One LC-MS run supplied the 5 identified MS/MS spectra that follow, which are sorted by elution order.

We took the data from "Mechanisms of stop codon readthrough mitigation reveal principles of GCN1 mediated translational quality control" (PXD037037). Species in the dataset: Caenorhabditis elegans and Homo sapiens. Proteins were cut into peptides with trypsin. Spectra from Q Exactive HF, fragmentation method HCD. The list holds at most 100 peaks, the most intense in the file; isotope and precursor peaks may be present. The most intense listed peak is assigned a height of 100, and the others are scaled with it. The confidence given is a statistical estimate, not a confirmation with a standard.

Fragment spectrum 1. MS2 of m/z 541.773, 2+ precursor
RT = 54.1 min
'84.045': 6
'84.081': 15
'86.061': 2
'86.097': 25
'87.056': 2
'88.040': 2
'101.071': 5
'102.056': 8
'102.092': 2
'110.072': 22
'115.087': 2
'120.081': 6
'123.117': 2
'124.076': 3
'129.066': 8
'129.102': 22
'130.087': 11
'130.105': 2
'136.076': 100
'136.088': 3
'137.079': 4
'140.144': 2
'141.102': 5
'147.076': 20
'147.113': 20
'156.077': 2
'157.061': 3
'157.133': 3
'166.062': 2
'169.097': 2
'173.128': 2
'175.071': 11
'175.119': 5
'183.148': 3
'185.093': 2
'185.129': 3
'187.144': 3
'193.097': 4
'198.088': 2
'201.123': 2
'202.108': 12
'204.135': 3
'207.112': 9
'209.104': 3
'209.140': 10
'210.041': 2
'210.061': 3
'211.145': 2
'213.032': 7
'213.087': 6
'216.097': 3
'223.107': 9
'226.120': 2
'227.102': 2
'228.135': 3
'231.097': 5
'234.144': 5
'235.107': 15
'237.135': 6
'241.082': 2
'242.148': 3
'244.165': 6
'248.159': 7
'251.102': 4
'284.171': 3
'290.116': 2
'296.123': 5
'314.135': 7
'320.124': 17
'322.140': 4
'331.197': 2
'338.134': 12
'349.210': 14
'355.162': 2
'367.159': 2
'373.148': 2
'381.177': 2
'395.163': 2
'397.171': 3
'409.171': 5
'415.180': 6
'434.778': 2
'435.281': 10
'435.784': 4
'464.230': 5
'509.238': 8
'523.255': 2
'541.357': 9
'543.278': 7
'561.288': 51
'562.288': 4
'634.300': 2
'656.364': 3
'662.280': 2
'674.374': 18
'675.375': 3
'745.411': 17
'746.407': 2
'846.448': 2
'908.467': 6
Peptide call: SSYALPDTTK - 99%
Ion assignments:
immonium K-NH3: 84.081
immonium L/I: 86.097
immonium D: 88.040
y1-H2O: 129.102
y1-NH3: 130.087
y1-H2O M+1: 130.105
immonium Y: 136.076
immonium Y M+1: 137.079
a2: 147.076
y1: 147.113
b2-H2O: 157.061
internal AL-CO: 157.133
b2: 175.071
internal LP-CO: 183.148
internal PD-CO: 185.093
internal AL: 185.129
internal YA-CO: 207.112
internal LP: 211.145
internal PD: 213.087
internal SY-CO: 223.107
internal YA: 235.107
y2: 248.159
internal SY: 251.102
internal PDT-H2O: 296.123
internal PDT: 314.135
b3-H2O: 320.124
internal SYA: 322.140
y3-H2O: 331.197
b3: 338.134
y3: 349.210
a4: 381.177
b4: 409.171
internal PDTT: 415.180
y4: 464.230
y5: 561.288
y5 M+1: 562.288
y6-H2O: 656.364
y6: 674.374
y6 M+1: 675.375
y7: 745.411
y8: 908.467

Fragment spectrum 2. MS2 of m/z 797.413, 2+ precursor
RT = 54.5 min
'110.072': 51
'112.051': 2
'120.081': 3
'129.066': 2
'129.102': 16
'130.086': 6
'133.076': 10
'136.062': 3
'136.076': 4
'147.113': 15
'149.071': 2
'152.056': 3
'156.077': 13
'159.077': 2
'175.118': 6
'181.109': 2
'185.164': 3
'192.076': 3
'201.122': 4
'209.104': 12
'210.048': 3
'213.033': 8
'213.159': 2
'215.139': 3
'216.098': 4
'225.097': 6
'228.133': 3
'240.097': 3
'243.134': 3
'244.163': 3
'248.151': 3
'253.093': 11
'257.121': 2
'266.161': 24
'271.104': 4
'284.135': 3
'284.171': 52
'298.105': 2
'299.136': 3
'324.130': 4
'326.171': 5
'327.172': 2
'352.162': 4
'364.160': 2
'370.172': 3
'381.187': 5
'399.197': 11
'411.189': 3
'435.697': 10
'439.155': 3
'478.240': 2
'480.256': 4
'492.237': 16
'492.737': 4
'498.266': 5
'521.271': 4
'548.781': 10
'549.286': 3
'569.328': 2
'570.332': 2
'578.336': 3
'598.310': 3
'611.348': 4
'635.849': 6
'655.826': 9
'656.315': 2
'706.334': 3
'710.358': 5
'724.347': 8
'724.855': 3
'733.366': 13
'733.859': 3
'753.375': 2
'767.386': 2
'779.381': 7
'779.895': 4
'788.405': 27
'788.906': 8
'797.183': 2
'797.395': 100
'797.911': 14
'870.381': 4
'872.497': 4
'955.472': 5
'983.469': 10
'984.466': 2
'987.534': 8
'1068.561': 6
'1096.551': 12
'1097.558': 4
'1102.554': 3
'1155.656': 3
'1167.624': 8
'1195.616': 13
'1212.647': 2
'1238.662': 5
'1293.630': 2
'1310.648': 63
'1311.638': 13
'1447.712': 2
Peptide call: AHDDRFQIIVDHK - 99%
Ion assignments:
immonium H: 110.072
immonium F: 120.081
y1-H2O: 129.102
y1-NH3: 130.086
y1: 147.113
a2: 181.109
internal IV-CO: 185.164
b2: 209.104
internal IV: 213.159
internal HD-CO: 225.097
internal HD: 253.093
y2-H2O: 266.161
y2: 284.171
b3: 324.130
internal VDH: 352.162
y3-H2O: 381.187
y3: 399.197
b7++: 435.697
b4: 439.155
y4-H2O: 480.256
b8++: 492.237
b8++ M+1: 492.737
y4: 498.266
b9++: 548.781
b9++ M+1: 549.286
y9-H2O++: 569.328
y9++: 578.336
b10++: 598.310
y5: 611.348
y10++: 635.849
b11++: 655.826
b12++: 724.347
b12++ M+1: 724.855
y12-NH3++: 753.375
precursor-H2O++: 788.405
precursor-H2O++ M+1: 788.906
b7: 870.381
a8: 955.472
b8: 983.469
b8 M+1: 984.466
a9: 1068.561
b9: 1096.551
b9 M+1: 1097.558
y9: 1155.656
a10: 1167.624
b10: 1195.616
b11-NH3: 1293.630
b11: 1310.648
b12: 1447.712

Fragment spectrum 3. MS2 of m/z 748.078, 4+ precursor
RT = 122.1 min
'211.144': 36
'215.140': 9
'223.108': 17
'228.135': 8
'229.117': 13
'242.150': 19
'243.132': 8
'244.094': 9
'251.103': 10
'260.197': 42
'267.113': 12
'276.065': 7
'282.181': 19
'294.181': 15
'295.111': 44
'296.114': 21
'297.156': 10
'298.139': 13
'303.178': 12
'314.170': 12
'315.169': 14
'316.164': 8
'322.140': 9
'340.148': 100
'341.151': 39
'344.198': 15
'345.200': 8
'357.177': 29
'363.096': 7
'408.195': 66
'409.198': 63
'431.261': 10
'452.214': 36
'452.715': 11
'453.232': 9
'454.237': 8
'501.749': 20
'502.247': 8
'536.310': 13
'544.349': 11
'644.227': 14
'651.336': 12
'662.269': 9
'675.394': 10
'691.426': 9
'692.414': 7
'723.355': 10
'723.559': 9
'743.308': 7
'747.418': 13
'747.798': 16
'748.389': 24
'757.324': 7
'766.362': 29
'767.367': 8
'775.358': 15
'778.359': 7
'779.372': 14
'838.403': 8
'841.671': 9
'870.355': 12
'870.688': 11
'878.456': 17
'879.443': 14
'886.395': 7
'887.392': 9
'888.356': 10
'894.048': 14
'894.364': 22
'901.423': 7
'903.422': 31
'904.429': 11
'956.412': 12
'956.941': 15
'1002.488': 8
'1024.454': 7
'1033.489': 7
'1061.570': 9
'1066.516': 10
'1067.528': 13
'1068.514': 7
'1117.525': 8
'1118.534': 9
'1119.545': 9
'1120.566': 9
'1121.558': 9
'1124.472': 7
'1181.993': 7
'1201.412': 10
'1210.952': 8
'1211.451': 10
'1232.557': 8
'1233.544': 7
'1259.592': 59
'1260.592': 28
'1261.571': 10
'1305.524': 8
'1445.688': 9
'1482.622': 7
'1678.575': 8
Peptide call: VPIASC[Carbamidomethyl]DFSTHEYSYDDVHDDFELK - 99%
Ion assignments:
y2: 260.197
internal PIA: 282.181
internal SC[Carbamidomethyl]D: 363.096
y7++: 452.214
y7++ M+1: 452.715
y8++: 501.749
y8++ M+1: 502.247
y4: 536.310
y5: 651.336
y6: 766.362
y6 M+1: 767.367
y21+++: 870.355
y21+++ M+1: 870.688
y7-NH3: 886.395
y7: 903.422
y7 M+1: 904.429
y15++: 956.412
y8: 1002.488
y9: 1117.525
y9 M+1: 1118.534
y9 M+2: 1119.545
y10: 1232.557
y12: 1482.622

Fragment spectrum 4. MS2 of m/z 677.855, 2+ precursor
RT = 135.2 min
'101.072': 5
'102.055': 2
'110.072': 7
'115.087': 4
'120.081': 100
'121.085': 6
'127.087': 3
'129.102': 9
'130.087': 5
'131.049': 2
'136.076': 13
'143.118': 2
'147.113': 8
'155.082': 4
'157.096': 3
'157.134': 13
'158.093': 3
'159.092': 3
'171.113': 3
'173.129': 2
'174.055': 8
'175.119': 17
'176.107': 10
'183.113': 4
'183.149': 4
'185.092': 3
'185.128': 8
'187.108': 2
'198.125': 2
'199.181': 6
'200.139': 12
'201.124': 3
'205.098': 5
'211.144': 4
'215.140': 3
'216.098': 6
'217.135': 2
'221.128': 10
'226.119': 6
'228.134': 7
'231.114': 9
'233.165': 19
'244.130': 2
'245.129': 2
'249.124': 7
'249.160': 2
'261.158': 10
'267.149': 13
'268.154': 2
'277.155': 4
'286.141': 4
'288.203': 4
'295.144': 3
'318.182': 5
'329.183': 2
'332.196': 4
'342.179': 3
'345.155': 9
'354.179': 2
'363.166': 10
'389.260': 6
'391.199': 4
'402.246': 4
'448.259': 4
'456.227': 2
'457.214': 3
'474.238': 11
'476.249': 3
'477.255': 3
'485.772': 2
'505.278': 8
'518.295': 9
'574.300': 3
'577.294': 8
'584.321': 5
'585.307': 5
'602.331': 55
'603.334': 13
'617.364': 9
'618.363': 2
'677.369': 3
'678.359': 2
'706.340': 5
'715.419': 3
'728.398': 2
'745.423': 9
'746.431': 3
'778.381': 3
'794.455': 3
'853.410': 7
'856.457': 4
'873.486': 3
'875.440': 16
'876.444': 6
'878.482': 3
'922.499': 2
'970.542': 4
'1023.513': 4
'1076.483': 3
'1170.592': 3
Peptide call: ALFGLFEGSTNAK - 99%
Ion assignments:
immonium E: 102.055
immonium F: 120.081
immonium F M+1: 121.085
y1-H2O: 129.102
y1-NH3: 130.087
y1: 147.113
a2: 157.134
b2: 185.128
y2-H2O: 200.139
y2-NH3: 201.124
internal LFG: 318.182
b3: 332.196
y7-NH3++: 345.155
y6: 577.294
y7: 706.340
y8: 853.410
b10: 1023.513
y11: 1170.592

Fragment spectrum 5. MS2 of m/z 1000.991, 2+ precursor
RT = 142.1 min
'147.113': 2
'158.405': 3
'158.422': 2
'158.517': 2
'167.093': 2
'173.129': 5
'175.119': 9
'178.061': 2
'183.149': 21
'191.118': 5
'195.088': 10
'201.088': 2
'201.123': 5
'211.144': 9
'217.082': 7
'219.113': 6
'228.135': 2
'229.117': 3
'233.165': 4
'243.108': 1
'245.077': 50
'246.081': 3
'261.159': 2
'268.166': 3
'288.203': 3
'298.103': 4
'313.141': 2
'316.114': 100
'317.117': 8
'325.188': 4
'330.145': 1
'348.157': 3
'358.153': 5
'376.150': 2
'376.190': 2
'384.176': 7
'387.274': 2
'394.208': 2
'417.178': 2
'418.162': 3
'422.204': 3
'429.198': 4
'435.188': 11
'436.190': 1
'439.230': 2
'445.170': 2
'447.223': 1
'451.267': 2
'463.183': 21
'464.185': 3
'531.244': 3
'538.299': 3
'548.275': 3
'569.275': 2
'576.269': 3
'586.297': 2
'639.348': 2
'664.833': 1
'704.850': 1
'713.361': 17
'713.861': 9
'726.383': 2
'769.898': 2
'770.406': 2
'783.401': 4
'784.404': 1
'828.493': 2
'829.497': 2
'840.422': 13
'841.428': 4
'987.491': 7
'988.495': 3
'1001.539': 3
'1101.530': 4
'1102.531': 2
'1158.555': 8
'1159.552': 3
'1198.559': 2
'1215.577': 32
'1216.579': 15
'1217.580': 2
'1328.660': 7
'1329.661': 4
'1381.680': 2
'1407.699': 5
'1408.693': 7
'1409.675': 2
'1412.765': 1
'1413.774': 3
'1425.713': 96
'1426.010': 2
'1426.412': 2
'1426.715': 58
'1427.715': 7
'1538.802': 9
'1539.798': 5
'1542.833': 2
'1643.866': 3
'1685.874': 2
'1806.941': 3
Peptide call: DEAFLPIGGNFGGSTSYLR - 99%
Ion assignments:
y1: 175.119
internal LP-CO: 183.149
internal AF-CO: 191.118
internal EA: 201.088
internal LP: 211.144
a2: 217.082
internal AF: 219.113
internal IGG: 228.135
internal FL-CO: 233.165
b2: 245.077
b2 M+1: 246.081
internal FL: 261.159
internal PIG: 268.166
y2: 288.203
b3-H2O: 298.103
b3: 316.114
b3 M+1: 317.117
internal PIGG: 325.188
internal EAF-H2O: 330.145
internal EAF: 348.157
a4: 435.188
a4 M+1: 436.190
internal PIGGN: 439.230
b4-H2O: 445.170
y3: 451.267
b4: 463.183
b4 M+1: 464.185
y4: 538.299
a5: 548.275
b5: 576.269
internal PIGGNF: 586.297
y5: 639.348
y13++: 664.833
y14-NH3++: 704.850
y14++: 713.361
y14++ M+1: 713.861
y6: 726.383
y15++: 769.898
y15++ M+1: 770.406
y7: 783.401
y7 M+1: 784.404
y8: 840.422
y8 M+1: 841.428
y9: 987.491
y9 M+1: 988.495
y10: 1101.530
y10 M+1: 1102.531
y11: 1158.555
y11 M+1: 1159.552
y12-NH3: 1198.559
y12: 1215.577
y12 M+1: 1216.579
y12 M+2: 1217.580
y13: 1328.660
y13 M+1: 1329.661
y14-H2O: 1407.699
y14-NH3: 1408.693
y14: 1425.713
y14 M+1: 1426.715
y14 M+2: 1427.715
y15: 1538.802
y15 M+1: 1539.798
y16: 1685.874